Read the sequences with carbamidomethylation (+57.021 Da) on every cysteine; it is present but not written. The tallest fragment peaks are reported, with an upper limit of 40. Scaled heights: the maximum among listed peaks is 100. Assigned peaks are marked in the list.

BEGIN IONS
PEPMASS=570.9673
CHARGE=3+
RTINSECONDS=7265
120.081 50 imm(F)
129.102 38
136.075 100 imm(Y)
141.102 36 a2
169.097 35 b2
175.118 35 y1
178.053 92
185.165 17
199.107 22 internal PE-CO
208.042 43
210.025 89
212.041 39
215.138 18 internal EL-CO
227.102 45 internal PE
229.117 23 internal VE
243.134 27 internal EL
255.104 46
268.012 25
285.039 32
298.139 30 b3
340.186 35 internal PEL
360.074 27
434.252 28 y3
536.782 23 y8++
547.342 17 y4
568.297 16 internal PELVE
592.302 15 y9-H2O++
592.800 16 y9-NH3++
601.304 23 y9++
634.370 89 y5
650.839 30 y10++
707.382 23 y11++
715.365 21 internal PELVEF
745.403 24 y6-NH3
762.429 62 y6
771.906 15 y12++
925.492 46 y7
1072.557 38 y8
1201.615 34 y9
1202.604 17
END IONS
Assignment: APELVEFYQSLMKR (0.99)
Modified residues: none; Chemical formula: C78H123N19O22S; Calculated monoisotopic mass: 1709.8811 Da; Mass error: -0.6 ppm; Intensity explained: 68%; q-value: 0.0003; Measured neutral mass: 1709.880 Da

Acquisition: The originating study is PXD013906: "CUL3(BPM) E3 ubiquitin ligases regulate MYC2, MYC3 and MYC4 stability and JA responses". Species sampled: Arabidopsis thaliana. Seedlings ground in liquid nitrogen, lysed in Tris/NaCl/Triton buffer; GFP-BPM6 complexes immunoprecipitated with anti-GFP µMACS microbeads (anti-HA beads as negative control), eluted in SDS buffer; LC-MS/MS on Q Exactive. Conditions of this sample: material: seedlings; genotype: 35S:GFP-BPM6 overexpression; extract: co-immunoprecipitation. Protease used: trypsin. Data were collected on Q Exactive.